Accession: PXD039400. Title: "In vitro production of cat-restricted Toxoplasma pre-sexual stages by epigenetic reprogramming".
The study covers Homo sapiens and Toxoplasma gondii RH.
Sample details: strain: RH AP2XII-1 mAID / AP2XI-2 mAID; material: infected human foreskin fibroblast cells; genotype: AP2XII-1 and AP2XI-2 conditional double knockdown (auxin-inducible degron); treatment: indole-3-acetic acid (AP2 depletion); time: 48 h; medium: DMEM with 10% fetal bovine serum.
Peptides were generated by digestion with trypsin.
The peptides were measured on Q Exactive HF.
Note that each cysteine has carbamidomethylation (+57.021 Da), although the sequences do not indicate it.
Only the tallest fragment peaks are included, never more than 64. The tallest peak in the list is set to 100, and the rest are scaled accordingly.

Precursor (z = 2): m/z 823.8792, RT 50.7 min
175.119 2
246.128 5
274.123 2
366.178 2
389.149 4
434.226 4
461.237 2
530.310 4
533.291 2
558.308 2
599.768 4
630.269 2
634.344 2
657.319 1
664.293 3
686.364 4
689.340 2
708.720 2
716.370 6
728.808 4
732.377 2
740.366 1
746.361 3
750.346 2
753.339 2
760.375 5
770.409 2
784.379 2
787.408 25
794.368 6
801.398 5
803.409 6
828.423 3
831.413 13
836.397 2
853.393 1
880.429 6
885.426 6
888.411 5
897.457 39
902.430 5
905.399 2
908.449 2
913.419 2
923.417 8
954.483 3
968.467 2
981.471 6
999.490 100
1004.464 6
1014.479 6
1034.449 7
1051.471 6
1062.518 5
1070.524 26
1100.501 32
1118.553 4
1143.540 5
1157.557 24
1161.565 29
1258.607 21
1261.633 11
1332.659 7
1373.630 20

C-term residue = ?
Arginine, symbol R.

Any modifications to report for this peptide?
None to report.

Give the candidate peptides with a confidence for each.
CLDTSAPDAGEGVQAR [almost certain, 99%]

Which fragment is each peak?
| m/z | ion |
|---|---|
| 999.490 | y10 |
| 1070.524 | y11 |
| 787.408 | y8 |
| 1157.557 | y12 |
| 1258.607 | y13 |
| 1373.630 | y14 |
| 981.471 | y10-H2O |
| 716.370 | y7 |
| 902.430 | y9 |
| 246.128 | a2 |
| 389.149 | b3 |
| 530.310 | y5 |
| 274.123 | b2 |
| 175.119 | y1 |